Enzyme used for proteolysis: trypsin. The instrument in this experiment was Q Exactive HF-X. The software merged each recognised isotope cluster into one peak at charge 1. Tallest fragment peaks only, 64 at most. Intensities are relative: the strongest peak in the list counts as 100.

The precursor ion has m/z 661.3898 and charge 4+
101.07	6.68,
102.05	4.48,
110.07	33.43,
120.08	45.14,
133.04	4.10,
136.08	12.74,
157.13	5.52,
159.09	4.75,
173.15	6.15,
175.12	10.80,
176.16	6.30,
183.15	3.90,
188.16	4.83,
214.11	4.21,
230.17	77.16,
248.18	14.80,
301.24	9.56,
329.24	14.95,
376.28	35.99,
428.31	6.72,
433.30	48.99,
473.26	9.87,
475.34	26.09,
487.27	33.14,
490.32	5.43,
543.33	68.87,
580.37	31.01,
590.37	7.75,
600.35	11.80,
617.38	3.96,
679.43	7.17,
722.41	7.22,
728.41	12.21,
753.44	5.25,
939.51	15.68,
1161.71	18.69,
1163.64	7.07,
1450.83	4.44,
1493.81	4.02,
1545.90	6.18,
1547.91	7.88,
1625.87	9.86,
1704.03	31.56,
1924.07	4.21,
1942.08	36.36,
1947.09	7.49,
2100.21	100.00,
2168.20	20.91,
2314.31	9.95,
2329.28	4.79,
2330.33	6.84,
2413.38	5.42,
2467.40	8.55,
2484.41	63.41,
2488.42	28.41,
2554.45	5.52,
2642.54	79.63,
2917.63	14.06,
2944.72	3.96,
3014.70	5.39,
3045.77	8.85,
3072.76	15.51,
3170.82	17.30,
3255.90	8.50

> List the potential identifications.
1. (tmt)-VVDPFSK(tmt)K(tmt)DWYDVK(tmt), probability 0.99

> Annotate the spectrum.
376.28 is y1, 475.34 is y2, 590.37 is y3, 753.44 is y4, 939.51 is y5, 2100.21 is y11, 2314.31 is y13, 329.24 is b1, 428.31 is b2, 543.33 is b3, 1704.03 is b9, 2168.20 is b12, 301.24 is a1, 2642.54 is p, 1161.71 is int(PFSK(tmt)K(tmt)D), 120.08 is imm. F, 136.08 is imm. Y, 159.09 is imm. W, 230.17 is tag ion

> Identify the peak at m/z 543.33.
The ion b3 accounts for m/z 543.33: the first 3 residues (VVD), charge 1+.

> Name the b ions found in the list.
b1, b2, b3, b9 and b12.

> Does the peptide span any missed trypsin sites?
Missed cleavages: 2; C-terminal to K7 and K8.